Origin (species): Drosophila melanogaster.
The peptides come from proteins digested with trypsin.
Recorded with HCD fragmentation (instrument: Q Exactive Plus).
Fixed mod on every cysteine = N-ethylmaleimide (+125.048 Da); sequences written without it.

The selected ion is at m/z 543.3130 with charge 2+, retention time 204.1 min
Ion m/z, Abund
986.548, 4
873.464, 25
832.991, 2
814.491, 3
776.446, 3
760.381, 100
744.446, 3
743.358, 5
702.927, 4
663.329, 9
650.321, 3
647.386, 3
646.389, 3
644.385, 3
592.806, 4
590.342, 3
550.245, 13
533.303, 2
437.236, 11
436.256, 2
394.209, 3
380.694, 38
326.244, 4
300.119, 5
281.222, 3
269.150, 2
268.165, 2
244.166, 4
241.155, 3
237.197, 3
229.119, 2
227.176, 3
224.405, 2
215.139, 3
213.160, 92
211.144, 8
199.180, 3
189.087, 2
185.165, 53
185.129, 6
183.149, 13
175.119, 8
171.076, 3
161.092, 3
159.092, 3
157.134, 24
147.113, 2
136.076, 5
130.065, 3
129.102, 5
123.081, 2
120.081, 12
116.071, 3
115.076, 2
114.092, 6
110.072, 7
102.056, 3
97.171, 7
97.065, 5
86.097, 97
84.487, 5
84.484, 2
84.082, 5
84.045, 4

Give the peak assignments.
y5	760.38
imm(L/I)	86.10
b2	213.16
a2	185.17
y5^2	380.69
y6	873.46
int. LP-CO	183.15
y3	550.25
imm(F)	120.08
y6^2	437.24
y4	663.33
y1	175.12
int. LP	211.14
y5-NH3	743.36
y7	986.55
b3	326.24
int. LL-CO	199.18
int. LL	227.18

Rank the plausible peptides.
VLLPIFCR
Confidence in the match: 0.99

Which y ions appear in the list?
y1, y3, y4, y5, y6 and y7.

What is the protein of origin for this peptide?
E3 ubiquitin-protein ligase Ufd4 (Ufd4, Q9VL06), residues 548 to 555.

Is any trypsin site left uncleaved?
No.

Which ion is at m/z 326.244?
The identity of the m/z 326.244 peak is b3: the first 3 residues (VLL), charge 1+.